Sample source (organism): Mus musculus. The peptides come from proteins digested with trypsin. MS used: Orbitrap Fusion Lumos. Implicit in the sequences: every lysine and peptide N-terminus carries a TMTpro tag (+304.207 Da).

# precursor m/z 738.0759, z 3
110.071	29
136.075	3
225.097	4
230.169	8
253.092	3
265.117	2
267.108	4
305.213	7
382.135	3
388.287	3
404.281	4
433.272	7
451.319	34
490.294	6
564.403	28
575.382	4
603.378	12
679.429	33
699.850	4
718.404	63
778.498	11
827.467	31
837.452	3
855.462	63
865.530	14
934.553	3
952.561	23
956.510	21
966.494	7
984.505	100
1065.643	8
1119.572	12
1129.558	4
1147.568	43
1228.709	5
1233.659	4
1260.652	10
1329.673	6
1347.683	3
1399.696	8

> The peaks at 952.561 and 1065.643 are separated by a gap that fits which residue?
The peaks are 113.082 apart, matching leucine or isoleucine (L/I) with residue mass 113.084.

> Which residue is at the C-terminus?
Lysine, i.e. K.

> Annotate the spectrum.
- 451.319: y1
- 564.403: y2
- 679.429: y3
- 778.498: y4
- 865.530: y5
- 952.561: y6
- 1065.643: y7
- 1228.709: y8
- 433.272: b1
- 490.294: b2
- 603.378: b3
- 718.404: b4
- 855.462: b5
- 984.505: b6
- 1147.568: b7
- 1260.652: b8
- 1347.683: b9
- 934.553: y6-H2O
- 837.452: b5-H2O
- 966.494: b6-H2O
- 1129.558: b7-H2O
- 1329.673: b9-H2O
- 575.382: a3
- 827.467: a5
- 956.510: a6
- 1119.572: a7
- 225.097: internal DH-CO
- 253.092: internal DH
- 267.108: internal HE
- 382.135: internal DHE
- 110.071: imm H
- 136.075: imm Y
- 305.213: intact tag

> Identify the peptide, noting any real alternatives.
{"QGIDHEYLSSVDLK": "99%"}

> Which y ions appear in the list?
y1, y2, y3, y4, y5, y6, y7 and y8.

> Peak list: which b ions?
b1, b2, b3, b4, b5, b6, b7, b8 and b9.